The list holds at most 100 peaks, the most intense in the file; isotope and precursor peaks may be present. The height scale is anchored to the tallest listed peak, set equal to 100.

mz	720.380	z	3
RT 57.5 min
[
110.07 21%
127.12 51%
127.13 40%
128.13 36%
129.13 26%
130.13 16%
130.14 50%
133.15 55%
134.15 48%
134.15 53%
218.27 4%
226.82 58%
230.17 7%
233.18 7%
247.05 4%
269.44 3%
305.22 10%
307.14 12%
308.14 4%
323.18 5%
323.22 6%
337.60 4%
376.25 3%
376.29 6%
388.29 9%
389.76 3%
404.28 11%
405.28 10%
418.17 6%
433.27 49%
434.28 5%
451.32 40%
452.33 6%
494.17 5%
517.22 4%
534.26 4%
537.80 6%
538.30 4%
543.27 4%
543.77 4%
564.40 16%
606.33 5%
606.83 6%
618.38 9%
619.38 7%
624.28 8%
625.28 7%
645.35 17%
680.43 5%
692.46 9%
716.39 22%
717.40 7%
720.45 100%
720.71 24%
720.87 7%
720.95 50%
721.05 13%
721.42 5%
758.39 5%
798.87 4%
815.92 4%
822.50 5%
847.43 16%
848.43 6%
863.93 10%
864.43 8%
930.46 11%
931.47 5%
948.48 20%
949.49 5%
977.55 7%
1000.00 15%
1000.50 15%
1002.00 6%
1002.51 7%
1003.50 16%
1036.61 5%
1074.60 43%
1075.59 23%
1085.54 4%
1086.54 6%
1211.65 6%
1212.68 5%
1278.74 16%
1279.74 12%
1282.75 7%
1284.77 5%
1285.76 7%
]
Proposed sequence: (+304.21)-QPDAMTHPD(-18.01)GMQIK(+304.21)
Certainty: very likely, 85%
Also possible: none of these [long shot, 15%]
Mods: a TMTpro tag on the N-terminus, dehydration on D9 and a TMTpro tag on K14
Calculated monoisotopic mass: 2158.1160 Da
Share of listed intensity explained: 60%
Backbone bonds with an ion: 10 of 13
Observed mass: 2158.118 Da
Peak assignments: 110.07: Imm-H, 127.12: reporter ion, 127.13: reporter ion, 128.13: reporter ion, 129.13: reporter ion, 130.13: reporter ion, 130.14: reporter ion, 133.15: reporter ion, 134.15: reporter ion, 134.15: reporter ion, 305.22: intact tag, 405.28: a(1), 433.27: b(1), 434.28: b(1) isotope, 451.32: y(1), 452.33: y(1) isotope, 534.26: b(7)-H2O++, 537.80: y(7)++, 538.30: y(7)++ isotope, 543.27: b(7)++, 543.77: b(7)++ isotope, 564.40: y(2), 606.33: y(8)++, 606.83: y(8)++ isotope, 624.28: int. PD(-18.01)GMQI, 645.35: b(3), 692.46: y(3), 716.39: b(4), 717.40: b(4) isotope, 847.43: b(5), 848.43: b(5) isotope, 863.93: y(13)++, 864.43: y(13)++ isotope, 930.46: b(6)-H2O, 931.47: b(6)-H2O isotope, 948.48: b(6), 949.49: b(6) isotope, 977.55: y(6), 1074.60: y(7), 1075.59: y(7) isotope, 1085.54: b(7), 1211.65: y(8)

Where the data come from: For digestion, trypsin was used. Measured on Orbitrap Fusion Lumos.